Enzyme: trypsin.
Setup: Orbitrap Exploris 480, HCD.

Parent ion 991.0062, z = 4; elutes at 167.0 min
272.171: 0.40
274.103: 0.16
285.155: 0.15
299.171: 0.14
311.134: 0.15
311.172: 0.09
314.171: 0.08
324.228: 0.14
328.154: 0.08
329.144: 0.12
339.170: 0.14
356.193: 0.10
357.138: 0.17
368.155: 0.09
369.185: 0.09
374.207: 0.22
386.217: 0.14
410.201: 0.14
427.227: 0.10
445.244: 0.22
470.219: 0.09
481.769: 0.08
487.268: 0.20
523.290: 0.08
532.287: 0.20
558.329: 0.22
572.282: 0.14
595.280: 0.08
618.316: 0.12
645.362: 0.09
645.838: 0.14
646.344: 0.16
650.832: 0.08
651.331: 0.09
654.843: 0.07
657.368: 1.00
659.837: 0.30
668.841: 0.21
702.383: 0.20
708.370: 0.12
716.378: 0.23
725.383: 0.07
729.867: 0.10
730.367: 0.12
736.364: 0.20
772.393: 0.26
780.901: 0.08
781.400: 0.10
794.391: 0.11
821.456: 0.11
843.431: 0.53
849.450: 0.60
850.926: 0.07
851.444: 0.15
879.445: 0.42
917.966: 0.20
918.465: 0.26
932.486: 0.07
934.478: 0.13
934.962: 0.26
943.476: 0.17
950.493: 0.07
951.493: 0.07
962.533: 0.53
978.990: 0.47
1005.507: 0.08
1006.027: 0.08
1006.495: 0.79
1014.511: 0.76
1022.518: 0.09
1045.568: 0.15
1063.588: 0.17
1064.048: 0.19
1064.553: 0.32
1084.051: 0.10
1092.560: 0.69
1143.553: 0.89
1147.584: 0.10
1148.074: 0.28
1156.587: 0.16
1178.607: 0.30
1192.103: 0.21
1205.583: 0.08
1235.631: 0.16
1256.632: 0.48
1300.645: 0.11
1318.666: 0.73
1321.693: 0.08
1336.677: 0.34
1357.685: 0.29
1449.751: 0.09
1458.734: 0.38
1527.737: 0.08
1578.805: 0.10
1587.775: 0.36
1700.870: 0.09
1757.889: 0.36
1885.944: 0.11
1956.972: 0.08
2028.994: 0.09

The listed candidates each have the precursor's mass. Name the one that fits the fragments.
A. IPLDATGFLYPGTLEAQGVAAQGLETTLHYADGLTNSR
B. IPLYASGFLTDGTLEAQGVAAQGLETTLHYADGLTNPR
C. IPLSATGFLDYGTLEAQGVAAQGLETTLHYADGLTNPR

IPLYASGFLTDGTLEAQGVAAQGLETTLHYADGLTNPR, listed as B. A count of matched b and y ions gives 1 for A, 40 for B and 34 for C.

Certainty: 0.98
Peak identities:
ion	m/z
y(2)	272.171
y(3)	386.217
y(4)	487.268
y(6)	657.368
y(7)	772.393
y(8)	843.431
y(9)	1006.495
y(10)	1143.553
y(10) 2+	572.282
y(11)	1256.632
y(12)	1357.685
y(13)	1458.734
y(13) 2+	729.867
y(14)	1587.775
y(14) 2+	794.391
y(15)	1700.870
y(15) 2+	850.926
y(16)	1757.889
y(16) 2+	879.445
y(17)	1885.944
y(17) 2+	943.476
y(18)	1956.972
y(18) 2+	978.990
y(19) 2+	1014.511
y(20) 2+	1064.048
y(21) 2+	1092.560
y(22) 2+	1156.587
y(23) 2+	1192.103
b(3)	324.228
b(5)	558.329
b(6)	645.362
b(7)	702.383
b(8)	849.450
b(9)	962.533
b(10)	1063.588
b(11)	1178.607
b(12)	1235.631
b(13)	1336.677
b(14)	1449.751
b(15)	1578.805
y(3)-NH3	369.185
y(17)-H2O 2+	934.478
y(17)-NH3 2+	934.962
y(19)-H2O 2+	1005.507
y(21)-NH3 2+	1084.051
y(22)-H2O 2+	1147.584
y(22)-NH3 2+	1148.074
b(10)-H2O	1045.568
b(13)-H2O	1318.666
a(8)	821.456
internal-TDG	274.103
internal-QGV	285.155
internal-QGL	299.171
internal-EAQ-H2O	311.134
internal-LEA	314.171
internal-EAQ	329.144
internal-AQGV	356.193
internal-PLY	374.207
internal-PLYA	445.244
y(13) 2+ isotope	730.367
y(20) 2+ isotope	1064.553